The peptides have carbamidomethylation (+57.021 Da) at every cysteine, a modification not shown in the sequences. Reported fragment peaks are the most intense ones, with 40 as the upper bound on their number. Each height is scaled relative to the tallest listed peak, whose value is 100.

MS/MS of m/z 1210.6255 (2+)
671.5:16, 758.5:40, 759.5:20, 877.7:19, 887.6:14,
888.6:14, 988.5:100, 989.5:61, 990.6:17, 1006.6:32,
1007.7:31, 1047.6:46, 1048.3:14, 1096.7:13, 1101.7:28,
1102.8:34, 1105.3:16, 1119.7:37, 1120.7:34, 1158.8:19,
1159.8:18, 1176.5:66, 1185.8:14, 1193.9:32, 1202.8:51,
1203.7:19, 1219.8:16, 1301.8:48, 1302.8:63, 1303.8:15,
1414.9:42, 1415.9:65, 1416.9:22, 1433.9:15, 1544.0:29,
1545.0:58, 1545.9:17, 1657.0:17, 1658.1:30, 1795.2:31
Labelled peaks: 671.5 (y6); 758.5 (y7 +S); 887.6 (y8 +E); 988.5 (y9 +T); 1202.8 (y11 +TI); 1301.8 (y12 +V); 1414.9 (y13 +L); 1544.0 (y14 +E); 1657.0 (y15 +L); 877.7 (b8); 1006.6 (b9 +E); 1119.7 (b10 +L); 888.6 (y16-H2O++); 1102.8 (b10-NH3); 1302.8 (b12-NH3); 1415.9 (b13-NH3); 1101.7 (y10 or b10-H2O); 759.5 (y7 iso1); 989.5 (y9 iso1); 1203.7 (y11 iso1); 1303.8 (b12-NH3 iso1); 1416.9 (b13-NH3 iso1)
Best match: VLDNGQHLELVTITESGGQFPR(+10.01) - 99%
PTMs: a heavy SILAC label on R22
Elemental formula: C99[13C]6H168N26[15N]4O35
Calculated mass: 2419.2371 Da
Backbone bonds with an ion: 9 of 21
Protein's organism: Staphylococcus aureus
Observed mass: 2419.236 Da
Order taken from the database: V1-H7, T12-I13, G17-R22

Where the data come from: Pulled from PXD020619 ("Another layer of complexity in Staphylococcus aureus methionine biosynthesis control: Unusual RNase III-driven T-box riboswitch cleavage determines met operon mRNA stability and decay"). Organism: Staphylococcus aureus subsp. aureus str. Newman. Sample conditions: strain: Newman; material: cells; medium: chemically defined medium without methionine; treatment: methionine addition after methionine deprivation; dose: 10 mM methionine. The proteins had been digested by trypsin. Fragments were measured at unit resolution, so match them within 0.5 m/z.